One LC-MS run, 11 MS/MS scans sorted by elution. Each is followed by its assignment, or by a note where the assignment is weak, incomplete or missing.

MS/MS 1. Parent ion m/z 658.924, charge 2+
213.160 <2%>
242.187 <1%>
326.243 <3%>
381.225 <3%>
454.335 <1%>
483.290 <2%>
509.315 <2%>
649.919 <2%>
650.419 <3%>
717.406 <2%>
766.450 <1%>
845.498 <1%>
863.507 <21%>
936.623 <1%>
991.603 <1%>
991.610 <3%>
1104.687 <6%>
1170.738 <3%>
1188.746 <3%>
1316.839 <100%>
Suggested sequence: VIIKPGTVKPHK
Conf.: confident, 99%
Elemental formula: C62H109N17O14
Protein: Elongation factor Tu (tuf, B2UQY9)
Peak labels:
213.160 <2%> [b2]
242.187 <1%> [?]
326.243 <3%> [b3]
381.225 <3%> [y3]
454.335 <1%> [b4]
483.290 <2%> [internal-PGTVK]
509.315 <2%> [y4]
649.919 <2%> [precursor-H2O(2+)]
650.419 <3%> [precursor-NH3(2+)]
717.406 <2%> [?]
766.450 <1%> [y7]
845.498 <1%> [y8-H2O]
863.507 <21%> [y8]
936.623 <1%> [b9]
991.603 <1%> [y9]
991.610 <3%> [?]
1104.687 <6%> [y10]
1170.738 <3%> [b11]
1188.746 <3%> [?]
1316.839 <100%> [precursor]

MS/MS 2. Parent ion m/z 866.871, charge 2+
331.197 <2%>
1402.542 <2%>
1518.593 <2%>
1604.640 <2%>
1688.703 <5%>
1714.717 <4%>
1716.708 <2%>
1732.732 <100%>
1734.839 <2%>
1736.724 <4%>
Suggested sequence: TIC(+57.02)SASTADASIADPSK + a calcium ion in place of two protons (+37.947 Da) (site open)
Conf.: possible, 40%
Peak labels:
331.197 <2%> [y3]
1402.542 <2%> [b14]
1518.593 <2%> [y15]
1604.640 <2%> [?]
1688.703 <5%> [?]
1714.717 <4%> [?]
1716.708 <2%> [?]
1732.732 <100%> [precursor]
1734.839 <2%> [?]
1736.724 <4%> [?]

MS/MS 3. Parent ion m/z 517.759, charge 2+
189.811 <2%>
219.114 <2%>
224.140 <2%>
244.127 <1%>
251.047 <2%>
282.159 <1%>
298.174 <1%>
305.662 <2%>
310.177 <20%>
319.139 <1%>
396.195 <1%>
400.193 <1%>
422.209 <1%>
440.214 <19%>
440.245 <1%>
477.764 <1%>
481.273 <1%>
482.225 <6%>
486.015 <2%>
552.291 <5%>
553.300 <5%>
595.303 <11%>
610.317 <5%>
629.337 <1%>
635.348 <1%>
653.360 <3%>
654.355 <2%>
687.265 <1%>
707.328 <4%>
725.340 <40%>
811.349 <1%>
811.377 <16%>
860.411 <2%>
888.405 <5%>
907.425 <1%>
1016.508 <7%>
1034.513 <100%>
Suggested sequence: unknown

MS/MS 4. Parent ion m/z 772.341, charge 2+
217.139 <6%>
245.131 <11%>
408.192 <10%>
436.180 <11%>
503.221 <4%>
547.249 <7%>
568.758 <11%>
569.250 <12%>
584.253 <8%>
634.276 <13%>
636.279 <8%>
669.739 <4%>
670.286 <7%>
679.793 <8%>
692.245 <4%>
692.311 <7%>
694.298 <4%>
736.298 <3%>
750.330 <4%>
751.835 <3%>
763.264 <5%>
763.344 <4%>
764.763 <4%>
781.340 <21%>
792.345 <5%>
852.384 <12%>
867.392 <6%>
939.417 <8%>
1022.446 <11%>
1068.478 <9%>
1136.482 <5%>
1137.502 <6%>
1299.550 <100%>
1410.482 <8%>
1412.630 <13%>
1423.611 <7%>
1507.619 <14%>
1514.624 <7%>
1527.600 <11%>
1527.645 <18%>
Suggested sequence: MLYNT(-18.01)SAFSEQDR
Conf.: probable, 85%
Elemental formula: C66H98N18O23S
Protein: GreA/GreB family elongation factor (Amuc_0531, B2UNZ9)
Peak labels:
217.139 <6%> [a2]
245.131 <11%> [b2]
408.192 <10%> [b3]
436.180 <11%> [?]
503.221 <4%> [y9-NH3(2+)]
547.249 <7%> [y4]
568.758 <11%> [y10(2+)]
569.250 <12%> [?]
584.253 <8%> [?]
634.276 <13%> [y5]
636.279 <8%> [?]
669.739 <4%> [?]
670.286 <7%> [?]
679.793 <8%> [?]
692.245 <4%> [?]
692.311 <7%> [b6]
694.298 <4%> [?]
736.298 <3%> [?]
750.330 <4%> [?]
751.835 <3%> [?]
763.264 <5%> [?]
763.344 <4%> [b7]
764.763 <4%> [?]
781.340 <21%> [y6]
792.345 <5%> [?]
852.384 <12%> [y7]
867.392 <6%> [?]
939.417 <8%> [y8]
1022.446 <11%> [y9]
1068.478 <9%> [?]
1136.482 <5%> [y10]
1137.502 <6%> [?]
1299.550 <100%> [y11]
1410.482 <8%> [?]
1412.630 <13%> [y12]
1423.611 <7%> [?]
1507.619 <14%> [?]
1514.624 <7%> [?]
1527.600 <11%> [?]
1527.645 <18%> [?]

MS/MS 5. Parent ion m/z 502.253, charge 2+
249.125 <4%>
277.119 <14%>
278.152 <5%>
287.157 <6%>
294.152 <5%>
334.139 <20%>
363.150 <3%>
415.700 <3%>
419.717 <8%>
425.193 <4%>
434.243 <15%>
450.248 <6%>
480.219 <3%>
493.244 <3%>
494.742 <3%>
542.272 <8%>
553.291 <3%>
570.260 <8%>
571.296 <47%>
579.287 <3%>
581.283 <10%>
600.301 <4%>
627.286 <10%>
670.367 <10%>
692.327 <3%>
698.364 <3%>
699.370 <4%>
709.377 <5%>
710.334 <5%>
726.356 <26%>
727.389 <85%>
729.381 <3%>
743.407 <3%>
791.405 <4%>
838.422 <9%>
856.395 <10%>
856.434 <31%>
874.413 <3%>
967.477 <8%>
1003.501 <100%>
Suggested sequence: FEGVHGVMK
Conf.: confident, 99%
Elemental formula: C45H70N12O12S
Protein: Iron-sulfur cluster carrier protein (Amuc_2037, B2UP76)
Peak labels:
249.125 <4%> [a2]
277.119 <14%> [b2]
278.152 <5%> [y2]
287.157 <6%> [?]
294.152 <5%> [?]
334.139 <20%> [b3]
363.150 <3%> [?]
415.700 <3%> [?]
419.717 <8%> [y8-H2O(2+)]
425.193 <4%> [internal-HGVM]
434.243 <15%> [y4]
450.248 <6%> [?]
480.219 <3%> [?]
493.244 <3%> [precursor-H2O(2+)]
494.742 <3%> [?]
542.272 <8%> [a5]
553.291 <3%> [?]
570.260 <8%> [b5]
571.296 <47%> [y5]
579.287 <3%> [?]
581.283 <10%> [?]
600.301 <4%> [?]
627.286 <10%> [b6]
670.367 <10%> [y6]
692.327 <3%> [?]
698.364 <3%> [a7]
699.370 <4%> [?]
709.377 <5%> [?]
710.334 <5%> [?]
726.356 <26%> [b7]
727.389 <85%> [y7]
729.381 <3%> [?]
743.407 <3%> [?]
791.405 <4%> [?]
838.422 <9%> [y8-H2O]
856.395 <10%> [?]
856.434 <31%> [y8]
874.413 <3%> [?]
967.477 <8%> [?]
1003.501 <100%> [precursor]

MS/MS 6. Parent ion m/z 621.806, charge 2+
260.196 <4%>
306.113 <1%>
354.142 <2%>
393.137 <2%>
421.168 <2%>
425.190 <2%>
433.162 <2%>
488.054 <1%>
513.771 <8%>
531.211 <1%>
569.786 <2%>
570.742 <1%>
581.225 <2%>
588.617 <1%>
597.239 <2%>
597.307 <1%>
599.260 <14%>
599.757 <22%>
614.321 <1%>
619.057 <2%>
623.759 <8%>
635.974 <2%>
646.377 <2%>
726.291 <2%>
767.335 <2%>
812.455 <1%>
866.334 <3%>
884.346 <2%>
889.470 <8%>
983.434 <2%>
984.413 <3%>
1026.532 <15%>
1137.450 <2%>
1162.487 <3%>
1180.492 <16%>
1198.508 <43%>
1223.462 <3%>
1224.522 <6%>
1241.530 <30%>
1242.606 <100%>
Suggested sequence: SEHGWESAVLK
Conf.: confident, 99%
Elemental formula: C55H83N15O18
Protein: Type I restriction enzyme endonuclease subunit (Amuc_1913, B2UNL0)
Peak labels:
260.196 <4%> [y2]
306.113 <1%> [?]
354.142 <2%> [b3]
393.137 <2%> [?]
421.168 <2%> [?]
425.190 <2%> [?]
433.162 <2%> [?]
488.054 <1%> [?]
513.771 <8%> [y9(2+)]
531.211 <1%> [?]
569.786 <2%> [y10-NH3(2+)]
570.742 <1%> [?]
581.225 <2%> [?]
588.617 <1%> [?]
597.239 <2%> [b5]
597.307 <1%> [?]
599.260 <14%> [?]
599.757 <22%> [?]
614.321 <1%> [?]
619.057 <2%> [?]
623.759 <8%> [?]
635.974 <2%> [?]
646.377 <2%> [y6]
726.291 <2%> [b6]
767.335 <2%> [?]
812.455 <1%> [?]
866.334 <3%> [b8-H2O]
884.346 <2%> [b8]
889.470 <8%> [y8]
983.434 <2%> [b9]
984.413 <3%> [?]
1026.532 <15%> [y9]
1137.450 <2%> [?]
1162.487 <3%> [?]
1180.492 <16%> [?]
1198.508 <43%> [?]
1223.462 <3%> [?]
1224.522 <6%> [?]
1241.530 <30%> [?]
1242.606 <100%> [precursor]

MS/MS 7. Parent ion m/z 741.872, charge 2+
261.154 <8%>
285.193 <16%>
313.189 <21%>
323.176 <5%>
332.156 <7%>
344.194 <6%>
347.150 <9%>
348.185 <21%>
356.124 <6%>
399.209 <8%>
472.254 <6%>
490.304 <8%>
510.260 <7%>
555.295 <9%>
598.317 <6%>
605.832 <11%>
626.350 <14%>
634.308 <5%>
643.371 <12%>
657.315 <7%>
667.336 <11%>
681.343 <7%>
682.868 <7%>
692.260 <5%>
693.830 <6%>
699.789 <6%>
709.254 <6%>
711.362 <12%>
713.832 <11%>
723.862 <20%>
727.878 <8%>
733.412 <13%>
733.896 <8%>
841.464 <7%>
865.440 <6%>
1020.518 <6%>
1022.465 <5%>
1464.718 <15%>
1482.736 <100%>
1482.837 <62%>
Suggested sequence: GLAAEENLSLISNK with an aluminium ion in place of three protons (+23.958 Da) (unlocalised)
Conf.: possible, 40%
Peak labels:
261.154 <8%> [y2]
285.193 <16%> [a4]
313.189 <21%> [b4]
323.176 <5%> [?]
332.156 <7%> [?]
344.194 <6%> [?]
347.150 <9%> [?]
348.185 <21%> [y3]
356.124 <6%> [?]
399.209 <8%> [?]
472.254 <6%> [?]
490.304 <8%> [?]
510.260 <7%> [?]
555.295 <9%> [?]
598.317 <6%> [?]
605.832 <11%> [?]
626.350 <14%> [?]
634.308 <5%> [?]
643.371 <12%> [y6-H2O]
657.315 <7%> [?]
667.336 <11%> [?]
681.343 <7%> [?]
682.868 <7%> [?]
692.260 <5%> [b7-NH3]
693.830 <6%> [?]
699.789 <6%> [?]
709.254 <6%> [?]
711.362 <12%> [?]
713.832 <11%> [?]
723.862 <20%> [?]
727.878 <8%> [?]
733.412 <13%> [?]
733.896 <8%> [?]
841.464 <7%> [?]
865.440 <6%> [?]
1020.518 <6%> [?]
1022.465 <5%> [b10]
1464.718 <15%> [?]
1482.736 <100%> [precursor]
1482.837 <62%> [?]

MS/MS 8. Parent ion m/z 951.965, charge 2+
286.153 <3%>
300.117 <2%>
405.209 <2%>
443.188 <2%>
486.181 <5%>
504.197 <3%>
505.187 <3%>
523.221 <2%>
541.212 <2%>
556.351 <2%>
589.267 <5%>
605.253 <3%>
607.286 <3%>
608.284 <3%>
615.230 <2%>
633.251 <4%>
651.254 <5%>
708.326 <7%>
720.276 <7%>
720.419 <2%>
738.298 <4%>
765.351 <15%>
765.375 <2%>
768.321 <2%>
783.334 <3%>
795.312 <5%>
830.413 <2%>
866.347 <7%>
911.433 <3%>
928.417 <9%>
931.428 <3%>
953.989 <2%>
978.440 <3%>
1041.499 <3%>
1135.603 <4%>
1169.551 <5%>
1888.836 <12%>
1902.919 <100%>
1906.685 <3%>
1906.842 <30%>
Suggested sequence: SAYDMTVSDTLYGPVKR
Conf.: possible, 50%
Peak labels:
286.153 <3%> [?]
300.117 <2%> [?]
405.209 <2%> [?]
443.188 <2%> [?]
486.181 <5%> [?]
504.197 <3%> [?]
505.187 <3%> [?]
523.221 <2%> [?]
541.212 <2%> [?]
556.351 <2%> [y5]
589.267 <5%> [?]
605.253 <3%> [?]
607.286 <3%> [?]
608.284 <3%> [?]
615.230 <2%> [?]
633.251 <4%> [?]
651.254 <5%> [b6-H2O]
708.326 <7%> [?]
720.276 <7%> [?]
720.419 <2%> [?]
738.298 <4%> [?]
765.351 <15%> [?]
765.375 <2%> [?]
768.321 <2%> [b7]
783.334 <3%> [?]
795.312 <5%> [?]
830.413 <2%> [?]
866.347 <7%> [?]
911.433 <3%> [?]
928.417 <9%> [?]
931.428 <3%> [?]
953.989 <2%> [?]
978.440 <3%> [?]
1041.499 <3%> [?]
1135.603 <4%> [y10]
1169.551 <5%> [?]
1888.836 <12%> [?]
1902.919 <100%> [precursor]
1906.685 <3%> [?]
1906.842 <30%> [?]

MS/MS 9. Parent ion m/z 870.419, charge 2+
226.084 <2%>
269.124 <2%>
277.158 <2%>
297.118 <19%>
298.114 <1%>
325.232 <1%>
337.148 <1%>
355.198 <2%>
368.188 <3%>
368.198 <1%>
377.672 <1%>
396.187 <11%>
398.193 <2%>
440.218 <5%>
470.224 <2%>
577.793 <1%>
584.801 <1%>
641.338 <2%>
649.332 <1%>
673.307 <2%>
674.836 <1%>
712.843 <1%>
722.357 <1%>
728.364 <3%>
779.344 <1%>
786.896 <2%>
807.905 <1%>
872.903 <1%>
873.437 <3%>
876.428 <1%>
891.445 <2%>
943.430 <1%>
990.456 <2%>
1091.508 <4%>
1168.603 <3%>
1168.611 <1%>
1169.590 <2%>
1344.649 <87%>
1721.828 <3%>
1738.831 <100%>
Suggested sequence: AN(-17.03)GAVPGVTDFSHTLDR
Conf.: possible, 40%
Peak labels:
226.084 <2%> [b3]
269.124 <2%> [a4]
277.158 <2%> [?]
297.118 <19%> [b4]
298.114 <1%> [?]
325.232 <1%> [?]
337.148 <1%> [?]
355.198 <2%> [internal-PGVT]
368.188 <3%> [?]
368.198 <1%> [?]
377.672 <1%> [?]
396.187 <11%> [b5]
398.193 <2%> [?]
440.218 <5%> [?]
470.224 <2%> [internal-PGVTD]
577.793 <1%> [?]
584.801 <1%> [?]
641.338 <2%> [y5]
649.332 <1%> [b8]
673.307 <2%> [?]
674.836 <1%> [?]
712.843 <1%> [?]
722.357 <1%> [y13(2+)]
728.364 <3%> [y6]
779.344 <1%> [?]
786.896 <2%> [?]
807.905 <1%> [?]
872.903 <1%> [?]
873.437 <3%> [?]
876.428 <1%> [?]
891.445 <2%> [?]
943.430 <1%> [?]
990.456 <2%> [y8]
1091.508 <4%> [y9]
1168.603 <3%> [?]
1168.611 <1%> [?]
1169.590 <2%> [?]
1344.649 <87%> [y12]
1721.828 <3%> [?]
1738.831 <100%> [?]

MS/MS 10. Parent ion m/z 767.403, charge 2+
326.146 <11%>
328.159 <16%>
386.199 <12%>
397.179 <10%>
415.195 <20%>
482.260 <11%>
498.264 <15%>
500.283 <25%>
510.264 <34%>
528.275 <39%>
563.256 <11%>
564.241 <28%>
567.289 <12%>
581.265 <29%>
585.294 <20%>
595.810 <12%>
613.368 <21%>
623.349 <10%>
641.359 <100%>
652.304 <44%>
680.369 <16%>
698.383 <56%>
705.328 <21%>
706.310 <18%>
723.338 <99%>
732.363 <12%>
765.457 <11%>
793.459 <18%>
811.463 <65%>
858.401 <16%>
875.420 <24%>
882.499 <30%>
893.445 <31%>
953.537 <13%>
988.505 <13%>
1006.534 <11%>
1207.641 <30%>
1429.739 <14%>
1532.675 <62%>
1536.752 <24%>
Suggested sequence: no reliable match

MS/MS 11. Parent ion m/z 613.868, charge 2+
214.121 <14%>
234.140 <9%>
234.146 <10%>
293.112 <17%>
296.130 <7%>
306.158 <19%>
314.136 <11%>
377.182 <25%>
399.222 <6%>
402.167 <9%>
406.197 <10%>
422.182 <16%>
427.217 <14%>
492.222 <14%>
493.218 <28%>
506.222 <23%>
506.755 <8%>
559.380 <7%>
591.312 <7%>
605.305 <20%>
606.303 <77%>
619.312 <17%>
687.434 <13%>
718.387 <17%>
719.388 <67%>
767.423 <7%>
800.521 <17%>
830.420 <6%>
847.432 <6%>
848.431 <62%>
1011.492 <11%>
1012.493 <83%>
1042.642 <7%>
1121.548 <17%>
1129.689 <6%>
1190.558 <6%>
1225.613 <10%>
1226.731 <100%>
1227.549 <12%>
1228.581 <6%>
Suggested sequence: PSEIIQVLISK
Conf.: probable, 90%
Elemental formula: C56H99N13O17
Protein: Pyruvate, phosphate dikinase (Amuc_1974, B2UNS1)
Peak labels:
214.121 <14%> [?]
234.140 <9%> [?]
234.146 <10%> [y2]
293.112 <17%> [?]
296.130 <7%> [b3-H2O]
306.158 <19%> [?]
314.136 <11%> [b3]
377.182 <25%> [?]
399.222 <6%> [a4]
402.167 <9%> [?]
406.197 <10%> [?]
422.182 <16%> [?]
427.217 <14%> [b4]
492.222 <14%> [?]
493.218 <28%> [?]
506.222 <23%> [?]
506.755 <8%> [?]
559.380 <7%> [y5]
591.312 <7%> [?]
605.305 <20%> [?]
606.303 <77%> [?]
619.312 <17%> [?]
687.434 <13%> [y6]
718.387 <17%> [?]
719.388 <67%> [?]
767.423 <7%> [b7]
800.521 <17%> [y7]
830.420 <6%> [?]
847.432 <6%> [?]
848.431 <62%> [?]
1011.492 <11%> [?]
1012.493 <83%> [?]
1042.642 <7%> [y9]
1121.548 <17%> [?]
1129.689 <6%> [y10]
1190.558 <6%> [?]
1225.613 <10%> [?]
1226.731 <100%> [precursor]
1227.549 <12%> [?]
1228.581 <6%> [?]

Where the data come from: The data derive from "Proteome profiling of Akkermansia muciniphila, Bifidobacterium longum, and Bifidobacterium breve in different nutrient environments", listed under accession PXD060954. Material from Akkermansia muciniphila ATCC BAA-835 was analysed. Conditions of this sample: strain: ATCC BAA-835; treatment: monoculture; medium: BHI base medium; material: cell pellet; time: 24 h. Cleavage enzyme: trypsin. The peptides were measured on timsTOF Pro.